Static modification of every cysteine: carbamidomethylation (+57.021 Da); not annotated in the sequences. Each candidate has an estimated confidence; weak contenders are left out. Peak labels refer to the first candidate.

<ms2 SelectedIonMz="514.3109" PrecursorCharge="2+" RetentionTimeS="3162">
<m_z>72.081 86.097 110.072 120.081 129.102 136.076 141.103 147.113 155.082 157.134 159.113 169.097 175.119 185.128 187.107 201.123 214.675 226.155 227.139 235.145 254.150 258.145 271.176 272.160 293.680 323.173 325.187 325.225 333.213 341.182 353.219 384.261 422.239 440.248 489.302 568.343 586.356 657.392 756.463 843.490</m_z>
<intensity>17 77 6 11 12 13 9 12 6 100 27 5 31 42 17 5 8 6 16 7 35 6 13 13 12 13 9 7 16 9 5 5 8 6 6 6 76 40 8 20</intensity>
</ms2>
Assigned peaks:
- 72.08: Imm-V
- 86.10: Imm-L/I
- 129.10: y1-H2O
- 141.10: int. AP-CO
- 147.11: y1
- 155.08: int. PG
- 157.13: a2
- 159.11: int. SV-CO
- 169.10: int. AP
- 185.13: b2
- 187.11: int. SV
- 201.12: int. LS
- 254.15: b3-H2O
- 258.15: int. SVA
- 272.16: b3
- 293.68: y6++
- 325.19: int. VAPG
- 333.21: y3
- 341.18: int. PGVS
- 353.22: b4-H2O
- 440.25: int. PGVSV
- 489.30: y5
- 568.34: y6-H2O
- 586.36: y6
- 657.39: y7
- 756.46: y8
- 843.49: y9
Ranking:
1. ALSVAPGVSVK, very strong
Theoretical neutral mass: 1026.6073 Da | Backbone bonds with an ion: 7 of 10 | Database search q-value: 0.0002 | Protein's organism: Mus musculus

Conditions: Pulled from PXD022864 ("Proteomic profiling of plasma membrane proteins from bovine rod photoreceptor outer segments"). Species in the dataset: Bos taurus and Mus musculus. Sample conditions: material: retina serial section; section number: 4. Digestion enzyme: trypsin. The mass spectrometer used was Q Exactive HF, with HCD as the fragmentation method.